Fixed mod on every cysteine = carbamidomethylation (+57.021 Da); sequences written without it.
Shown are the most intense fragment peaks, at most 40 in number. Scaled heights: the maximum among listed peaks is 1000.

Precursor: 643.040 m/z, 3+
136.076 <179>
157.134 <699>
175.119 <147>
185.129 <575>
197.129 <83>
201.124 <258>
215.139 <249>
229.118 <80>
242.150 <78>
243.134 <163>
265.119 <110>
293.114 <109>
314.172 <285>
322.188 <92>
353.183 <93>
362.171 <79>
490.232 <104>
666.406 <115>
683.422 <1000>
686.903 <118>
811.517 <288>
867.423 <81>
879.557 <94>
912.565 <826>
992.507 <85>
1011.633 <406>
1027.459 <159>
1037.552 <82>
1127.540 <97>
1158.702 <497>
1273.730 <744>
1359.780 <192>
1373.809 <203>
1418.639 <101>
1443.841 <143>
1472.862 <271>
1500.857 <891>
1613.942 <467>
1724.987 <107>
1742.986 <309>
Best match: ALELGAVDFVTKPQLGIR (confidence 0.99)
Calculated monoisotopic mass: 1926.0938 Da
Explained intensity: 78%
Bonds covered: 12 of 17
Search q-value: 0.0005
Precursor neutral mass: 1926.098 Da
Residues whose order the peaks leave open: A1-L2, P13-I17
Assignments:
157.13  a(2)
175.12  y(1)
185.13  b(2)
201.12  int(VT)
215.14  int(LE-CO)
242.15  int(QL)
243.13  int(LE)
314.17  b(3)
362.17  int(VDF)
683.42  y(6)
686.90  y(12)++
811.52  y(7)
912.57  y(8)
1011.63  y(9)
1158.70  y(10)
1273.73  y(11)
1443.84  y(13)
1500.86  y(14)
1613.94  y(15)
1724.99  y(16)-H2O
1742.99  y(16)

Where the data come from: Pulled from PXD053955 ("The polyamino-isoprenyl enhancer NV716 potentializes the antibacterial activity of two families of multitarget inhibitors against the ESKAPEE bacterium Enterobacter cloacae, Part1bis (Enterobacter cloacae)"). Taxonomy: Enterobacter cloacae. Recorded for this sample: strain: ATCC 23355; material: cell lysate; extract: streptavidin enrichment of click-labelled proteins. Proteins were proteolysed with trypsin. Instrument = Q Exactive Plus. Fragment m/z values are singly charged equivalents where a charge could be assigned, and as recorded otherwise.